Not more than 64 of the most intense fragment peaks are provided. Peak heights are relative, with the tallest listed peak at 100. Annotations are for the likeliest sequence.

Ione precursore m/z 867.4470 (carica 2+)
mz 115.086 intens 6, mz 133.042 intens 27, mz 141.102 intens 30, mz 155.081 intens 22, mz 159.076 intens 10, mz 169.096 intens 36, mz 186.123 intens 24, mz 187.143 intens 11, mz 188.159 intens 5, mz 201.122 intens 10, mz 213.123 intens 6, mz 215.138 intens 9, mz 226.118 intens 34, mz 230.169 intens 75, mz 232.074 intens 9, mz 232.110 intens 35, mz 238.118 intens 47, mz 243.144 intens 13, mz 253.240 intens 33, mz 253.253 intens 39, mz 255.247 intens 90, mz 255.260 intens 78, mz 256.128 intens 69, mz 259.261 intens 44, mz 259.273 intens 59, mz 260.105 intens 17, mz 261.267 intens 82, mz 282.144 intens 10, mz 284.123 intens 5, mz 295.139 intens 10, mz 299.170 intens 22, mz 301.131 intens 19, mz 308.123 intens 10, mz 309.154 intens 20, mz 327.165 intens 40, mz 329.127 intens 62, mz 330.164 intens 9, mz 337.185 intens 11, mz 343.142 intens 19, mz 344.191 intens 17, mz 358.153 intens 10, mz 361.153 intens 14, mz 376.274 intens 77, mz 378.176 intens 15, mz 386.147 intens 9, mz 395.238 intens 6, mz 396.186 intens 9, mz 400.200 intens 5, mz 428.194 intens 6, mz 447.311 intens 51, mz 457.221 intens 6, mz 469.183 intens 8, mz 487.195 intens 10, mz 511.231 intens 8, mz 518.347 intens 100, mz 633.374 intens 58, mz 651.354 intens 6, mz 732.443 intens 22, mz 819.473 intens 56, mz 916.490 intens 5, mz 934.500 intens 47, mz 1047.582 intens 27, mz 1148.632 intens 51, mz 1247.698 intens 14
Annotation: y1 +K[+229.1629] at 376.27, y2 +A at 447.31, y3 +A at 518.35, y4 +D at 633.37, y5 +V at 732.44, y6 +S at 819.47, y7 +D at 934.50, y8 +L at 1047.58, y9 +T at 1148.63, y10 +V at 1247.70, b2 +TG at 159.08, b3 +P at 256.13, b4 +A at 327.17, b5 +C[+57.0215] at 487.20, y7-H2O at 916.49, b3-H2O at 238.12, b4-H2O at 309.15, b5-H2O at 469.18, a4 at 299.17, int GPA at 226.12, int PAC[+57.0215] at 329.13, int TLD at 330.16, int C[+57.0215]VT-H2O at 343.14, int C[+57.0215]VT at 361.15, int GPAC[+57.0215] at 386.15, int PAC[+57.0215]V at 428.19, immonium C(cam) at 133.04, whole tag at 230.17
Proposed peptide: TGPAC[+57.0215]VTLDSVDAAK[+229.1629]
Assignment confidence: 99%
Elemental formula: C70[13C]4H125N18[15N]O26S; Observed mass: 1732.879 Da

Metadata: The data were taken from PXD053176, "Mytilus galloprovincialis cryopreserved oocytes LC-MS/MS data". In terms of species, the sample is from Mytilus galloprovincialis. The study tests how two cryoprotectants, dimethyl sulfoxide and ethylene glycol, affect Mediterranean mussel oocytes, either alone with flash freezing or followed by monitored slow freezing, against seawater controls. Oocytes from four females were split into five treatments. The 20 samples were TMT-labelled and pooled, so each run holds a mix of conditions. The sample: material: oocytes; multiplexed conditions: seawater control, DMSO 1.5 M, ethylene glycol 1.5 M, each cryoprotectant with flash freezing or monitored slow freezing; fraction: 1. The proteins underwent trypsin digestion. Source instrument: LTQ Orbitrap Elite.